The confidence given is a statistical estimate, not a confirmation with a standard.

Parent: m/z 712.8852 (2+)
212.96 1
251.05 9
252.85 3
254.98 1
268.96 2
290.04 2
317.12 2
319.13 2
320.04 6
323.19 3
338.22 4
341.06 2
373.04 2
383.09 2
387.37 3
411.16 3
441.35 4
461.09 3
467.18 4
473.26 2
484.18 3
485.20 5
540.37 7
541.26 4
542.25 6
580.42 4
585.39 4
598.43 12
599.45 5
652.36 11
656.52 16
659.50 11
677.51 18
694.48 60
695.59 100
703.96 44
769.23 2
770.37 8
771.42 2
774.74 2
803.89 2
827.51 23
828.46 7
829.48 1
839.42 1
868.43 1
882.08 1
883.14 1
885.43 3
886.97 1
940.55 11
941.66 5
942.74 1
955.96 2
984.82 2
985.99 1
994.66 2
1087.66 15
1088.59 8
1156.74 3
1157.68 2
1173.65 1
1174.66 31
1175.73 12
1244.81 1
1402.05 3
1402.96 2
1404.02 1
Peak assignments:
ion	m/z
precursor-H2O++	703.96
y10	1174.66
y7	827.51
y11++	656.52
y9	1087.66
y10 iso1	1175.73
b5	598.43
y8	940.55
b2	251.05
y9 iso1	1088.59
y7 iso1	828.46
y4	540.37
b3-H2O	320.04
b5 iso1	599.45
y8 iso1	941.66
b4	485.20
b5-H2O	580.42
b3	338.22
y3	441.35
b4-H2O	467.18
b8	885.43
y10-H2O	1156.74
Leading candidate: LHSFLGDDVFLR(+6.02) (prob. 99%)
Theoretical neutral mass: 1423.7555 Da | Matched intensity: 45% | Cleavages seen: 7 of 11 | Protein's organism: Homo sapiens

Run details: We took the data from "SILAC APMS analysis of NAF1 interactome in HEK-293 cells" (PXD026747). The specimen is from Homo sapiens. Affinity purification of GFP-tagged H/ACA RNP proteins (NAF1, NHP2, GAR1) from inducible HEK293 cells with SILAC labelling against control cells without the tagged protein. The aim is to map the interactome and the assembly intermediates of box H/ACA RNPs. Sample conditions: strain: Flp-In T-REx 293; material: cells; time: 3 h induction. Digestion: trypsin. The instrument in this experiment was LTQ Orbitrap Elite. Low-resolution MS/MS; allow 0.5 m/z on fragment masses.